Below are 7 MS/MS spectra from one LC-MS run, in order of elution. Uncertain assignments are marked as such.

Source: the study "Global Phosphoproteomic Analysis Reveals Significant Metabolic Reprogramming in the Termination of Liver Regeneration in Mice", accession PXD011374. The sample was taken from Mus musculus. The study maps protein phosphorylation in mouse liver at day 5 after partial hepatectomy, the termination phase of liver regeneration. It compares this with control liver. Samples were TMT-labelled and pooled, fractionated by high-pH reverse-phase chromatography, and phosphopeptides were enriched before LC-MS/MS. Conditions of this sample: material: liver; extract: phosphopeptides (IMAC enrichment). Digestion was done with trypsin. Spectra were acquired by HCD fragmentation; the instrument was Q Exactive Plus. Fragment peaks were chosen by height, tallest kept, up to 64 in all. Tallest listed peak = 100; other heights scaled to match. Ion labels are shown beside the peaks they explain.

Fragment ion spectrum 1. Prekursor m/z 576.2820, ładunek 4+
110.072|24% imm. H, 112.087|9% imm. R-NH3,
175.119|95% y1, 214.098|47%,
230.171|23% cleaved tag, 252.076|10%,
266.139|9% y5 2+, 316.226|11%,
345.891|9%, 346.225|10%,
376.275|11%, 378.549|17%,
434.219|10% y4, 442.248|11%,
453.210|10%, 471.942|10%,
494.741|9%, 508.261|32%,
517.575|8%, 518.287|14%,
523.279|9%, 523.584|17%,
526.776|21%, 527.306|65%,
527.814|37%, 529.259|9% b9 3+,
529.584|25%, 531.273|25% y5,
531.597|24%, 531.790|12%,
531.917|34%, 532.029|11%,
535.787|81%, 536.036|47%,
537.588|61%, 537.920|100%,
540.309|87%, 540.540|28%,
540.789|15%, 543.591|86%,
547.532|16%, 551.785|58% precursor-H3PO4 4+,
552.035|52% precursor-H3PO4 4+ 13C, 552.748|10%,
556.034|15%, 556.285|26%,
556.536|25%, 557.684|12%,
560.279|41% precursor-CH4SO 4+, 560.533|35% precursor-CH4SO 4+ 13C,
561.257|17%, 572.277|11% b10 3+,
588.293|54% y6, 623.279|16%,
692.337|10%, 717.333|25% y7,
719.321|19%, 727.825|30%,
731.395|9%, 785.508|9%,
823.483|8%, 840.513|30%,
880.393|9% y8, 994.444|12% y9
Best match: (tmt)-RGS(ph)K(tmt)GHM(ox)NYEGPGMAR
Estimated confidence: 90%
Lower-ranked matches: none in contention
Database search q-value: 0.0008
Organism: Mus musculus
Residues whose order the peaks leave open: R1-M7, G13-A15

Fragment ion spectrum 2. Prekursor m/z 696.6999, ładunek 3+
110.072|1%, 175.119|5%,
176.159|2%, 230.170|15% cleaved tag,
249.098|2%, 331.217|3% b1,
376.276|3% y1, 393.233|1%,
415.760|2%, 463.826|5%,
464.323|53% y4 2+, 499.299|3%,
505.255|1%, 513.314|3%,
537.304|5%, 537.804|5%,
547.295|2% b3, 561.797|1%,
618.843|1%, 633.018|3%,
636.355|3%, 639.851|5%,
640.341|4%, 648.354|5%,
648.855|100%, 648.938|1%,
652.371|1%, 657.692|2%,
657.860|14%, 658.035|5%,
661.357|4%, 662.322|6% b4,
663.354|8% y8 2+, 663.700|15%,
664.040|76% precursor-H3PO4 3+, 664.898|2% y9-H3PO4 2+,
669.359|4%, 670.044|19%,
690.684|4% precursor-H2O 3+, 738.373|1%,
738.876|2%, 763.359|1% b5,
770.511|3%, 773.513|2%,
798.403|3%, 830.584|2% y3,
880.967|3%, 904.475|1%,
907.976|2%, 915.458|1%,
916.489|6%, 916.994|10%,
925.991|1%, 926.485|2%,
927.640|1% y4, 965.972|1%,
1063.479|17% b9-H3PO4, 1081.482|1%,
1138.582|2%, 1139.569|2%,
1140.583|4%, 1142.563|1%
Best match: (tmt)-TSEDTSSGS(ph)PPK(tmt)K(tmt)
Estimated confidence: 55%
Lower-ranked matches: (tmt)-TSEDTS(ph)SGSPPK(tmt)K(tmt), probability 20%; (tmt)-TSEDTSS(ph)GSPPK(tmt)K(tmt), probability 20%
The doubt is over which residue is modified.
Organism: Mus musculus

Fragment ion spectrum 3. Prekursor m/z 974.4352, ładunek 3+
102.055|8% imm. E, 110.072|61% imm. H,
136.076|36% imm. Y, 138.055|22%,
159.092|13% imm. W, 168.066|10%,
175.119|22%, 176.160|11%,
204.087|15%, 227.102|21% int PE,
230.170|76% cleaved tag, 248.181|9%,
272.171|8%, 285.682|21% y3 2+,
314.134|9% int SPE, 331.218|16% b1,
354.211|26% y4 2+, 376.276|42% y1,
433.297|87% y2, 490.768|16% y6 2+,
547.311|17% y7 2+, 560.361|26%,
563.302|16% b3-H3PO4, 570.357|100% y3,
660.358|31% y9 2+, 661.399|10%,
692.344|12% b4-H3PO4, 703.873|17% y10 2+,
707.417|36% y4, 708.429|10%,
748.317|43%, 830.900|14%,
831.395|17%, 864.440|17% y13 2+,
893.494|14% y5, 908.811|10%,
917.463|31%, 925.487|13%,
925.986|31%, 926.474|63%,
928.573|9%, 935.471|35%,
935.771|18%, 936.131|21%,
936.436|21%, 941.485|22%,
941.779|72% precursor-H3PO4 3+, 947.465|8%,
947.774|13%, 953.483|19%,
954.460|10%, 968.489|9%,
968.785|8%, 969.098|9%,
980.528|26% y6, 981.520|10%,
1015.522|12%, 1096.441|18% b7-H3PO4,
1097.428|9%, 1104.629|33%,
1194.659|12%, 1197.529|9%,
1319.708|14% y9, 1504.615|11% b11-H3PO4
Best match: (tmt)-TYS(ph)EC(cam)EDGTYSPEISWHHGK(tmt)
Estimated confidence: 98%
Lower-ranked matches: none in contention
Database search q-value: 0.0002
Residues whose order the peaks leave open: Y2-D7, G8-Y10, P12-E13

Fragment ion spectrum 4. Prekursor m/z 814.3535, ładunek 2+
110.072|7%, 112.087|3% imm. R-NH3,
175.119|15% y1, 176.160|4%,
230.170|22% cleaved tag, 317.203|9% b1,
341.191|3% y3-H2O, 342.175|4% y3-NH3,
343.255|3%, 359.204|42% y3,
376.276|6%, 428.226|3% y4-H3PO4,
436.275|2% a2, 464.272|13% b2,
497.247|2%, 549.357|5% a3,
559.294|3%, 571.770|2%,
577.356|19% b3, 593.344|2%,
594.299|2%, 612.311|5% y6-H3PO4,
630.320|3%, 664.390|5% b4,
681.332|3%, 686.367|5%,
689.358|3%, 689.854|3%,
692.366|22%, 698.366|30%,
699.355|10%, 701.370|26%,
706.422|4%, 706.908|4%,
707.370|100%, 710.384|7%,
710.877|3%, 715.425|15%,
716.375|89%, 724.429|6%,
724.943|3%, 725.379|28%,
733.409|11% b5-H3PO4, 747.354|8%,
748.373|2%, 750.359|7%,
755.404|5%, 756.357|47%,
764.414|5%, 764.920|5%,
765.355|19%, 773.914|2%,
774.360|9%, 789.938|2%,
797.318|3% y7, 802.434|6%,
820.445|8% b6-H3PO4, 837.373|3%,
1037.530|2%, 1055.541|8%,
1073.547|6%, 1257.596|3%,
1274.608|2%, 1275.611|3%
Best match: (tmt)-SFISS(ph)SPSS(ph)PSR
Estimated confidence: 90%
Lower-ranked matches: none in contention
Organism: Mus musculus
Residues whose order the peaks leave open: S6-S9, P10-S11

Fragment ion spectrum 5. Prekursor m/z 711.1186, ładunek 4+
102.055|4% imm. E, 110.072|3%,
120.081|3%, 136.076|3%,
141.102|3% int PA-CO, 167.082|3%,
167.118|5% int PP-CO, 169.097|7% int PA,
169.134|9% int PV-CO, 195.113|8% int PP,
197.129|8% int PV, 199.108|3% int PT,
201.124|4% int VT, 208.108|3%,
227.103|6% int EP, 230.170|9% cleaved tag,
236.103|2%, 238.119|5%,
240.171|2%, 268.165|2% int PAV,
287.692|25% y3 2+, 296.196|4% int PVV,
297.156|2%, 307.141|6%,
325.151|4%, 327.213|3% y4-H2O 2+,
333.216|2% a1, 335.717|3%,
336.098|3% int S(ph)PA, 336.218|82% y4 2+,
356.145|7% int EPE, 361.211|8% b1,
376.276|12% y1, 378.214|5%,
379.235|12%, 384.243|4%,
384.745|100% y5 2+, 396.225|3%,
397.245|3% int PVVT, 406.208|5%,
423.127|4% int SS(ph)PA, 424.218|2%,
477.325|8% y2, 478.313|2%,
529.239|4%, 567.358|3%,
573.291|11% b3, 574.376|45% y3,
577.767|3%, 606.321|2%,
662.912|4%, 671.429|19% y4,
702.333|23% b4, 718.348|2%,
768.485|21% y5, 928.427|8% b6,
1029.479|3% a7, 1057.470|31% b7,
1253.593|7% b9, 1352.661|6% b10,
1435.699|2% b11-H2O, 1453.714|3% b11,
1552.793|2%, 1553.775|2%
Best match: (tmt)-MPDEPEEPVVTVSS(ph)PAVPPPTK(tmt)
Estimated confidence: 75%
Lower-ranked matches: (tmt)-MPDEPEEPVVTVS(ph)SPAVPPPTK(tmt), probability 20%
The doubt is over which residue is modified.
Organism: Mus musculus

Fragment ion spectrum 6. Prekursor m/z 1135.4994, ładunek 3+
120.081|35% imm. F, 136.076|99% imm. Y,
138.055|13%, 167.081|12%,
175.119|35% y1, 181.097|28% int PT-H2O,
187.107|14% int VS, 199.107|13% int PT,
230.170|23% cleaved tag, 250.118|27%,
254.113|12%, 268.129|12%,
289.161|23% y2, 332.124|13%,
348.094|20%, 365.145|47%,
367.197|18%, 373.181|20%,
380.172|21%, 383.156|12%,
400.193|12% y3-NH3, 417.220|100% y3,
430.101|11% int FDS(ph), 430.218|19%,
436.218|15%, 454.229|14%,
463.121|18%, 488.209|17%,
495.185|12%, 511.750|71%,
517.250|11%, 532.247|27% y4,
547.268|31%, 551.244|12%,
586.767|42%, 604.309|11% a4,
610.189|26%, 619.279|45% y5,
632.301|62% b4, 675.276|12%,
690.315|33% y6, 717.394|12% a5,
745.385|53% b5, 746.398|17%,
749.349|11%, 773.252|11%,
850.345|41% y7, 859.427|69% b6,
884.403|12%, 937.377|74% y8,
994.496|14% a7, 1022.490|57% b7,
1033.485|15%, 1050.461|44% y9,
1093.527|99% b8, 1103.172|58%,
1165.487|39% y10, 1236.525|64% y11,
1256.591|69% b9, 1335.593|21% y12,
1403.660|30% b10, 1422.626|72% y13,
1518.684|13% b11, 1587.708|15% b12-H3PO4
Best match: (tmt)-GC(cam)GQINYAYFDS(ph)PTVSVADLSC(cam)ASDQNR
Estimated confidence: 90%
Lower-ranked matches: (tmt)-GC(cam)GQINYAYFDSPT(ph)VSVADLSC(cam)ASDQNR, probability 10%
The doubt is over which residue is modified.
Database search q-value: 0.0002
Organism: Mus musculus
Residues whose order the peaks leave open: G1-Q4, S12-V15

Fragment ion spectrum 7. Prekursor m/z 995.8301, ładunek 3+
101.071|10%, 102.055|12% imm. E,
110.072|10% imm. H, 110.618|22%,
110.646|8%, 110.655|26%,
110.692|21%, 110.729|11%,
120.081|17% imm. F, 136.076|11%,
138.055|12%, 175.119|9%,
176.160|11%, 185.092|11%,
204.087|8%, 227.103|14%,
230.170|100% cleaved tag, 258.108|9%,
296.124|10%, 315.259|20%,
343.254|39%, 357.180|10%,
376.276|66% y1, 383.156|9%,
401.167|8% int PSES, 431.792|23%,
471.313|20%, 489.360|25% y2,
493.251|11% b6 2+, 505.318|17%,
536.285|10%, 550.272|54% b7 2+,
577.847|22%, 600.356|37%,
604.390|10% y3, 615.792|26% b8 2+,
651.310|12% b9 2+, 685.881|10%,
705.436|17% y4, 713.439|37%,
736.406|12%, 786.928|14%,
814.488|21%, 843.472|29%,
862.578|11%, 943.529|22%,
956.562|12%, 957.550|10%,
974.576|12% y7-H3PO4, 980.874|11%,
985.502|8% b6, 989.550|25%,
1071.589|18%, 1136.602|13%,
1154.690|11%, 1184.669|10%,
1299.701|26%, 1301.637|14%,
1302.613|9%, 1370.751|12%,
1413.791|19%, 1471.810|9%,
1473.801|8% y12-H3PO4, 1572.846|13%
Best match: (tmt)-HNLFEDNMALPSESVS(ph)SLTDLK(tmt)
Estimated confidence: 60%
Lower-ranked matches: (tmt)-HNLFEDNMALPSES(ph)VSSLTDLK(tmt), probability 15%; (tmt)-HNLFEDNMALPS(ph)ESVSSLTDLK(tmt), probability 10%; (tmt)-HNLFEDNMALPSESVSS(ph)LTDLK(tmt), probability 5%
The doubt is over which residue is modified.
Organism: Mus musculus
Probable second peptide in the scan: (tmt)-IQEITEQLDITTSEYEK(tmt)EK(tmt) (3+), giving b2 = 471.313 | y2 = 505.318 | b3 = 600.356 | b4 = 713.439 | b5 = 814.488 | y3 = 862.578 | b6 = 943.529 | b7 = 1071.589 | y5 = 1154.690 | b8 = 1184.669 | b9 = 1299.701 | y7 = 1370.751 | y8 = 1471.810 | y9 = 1572.846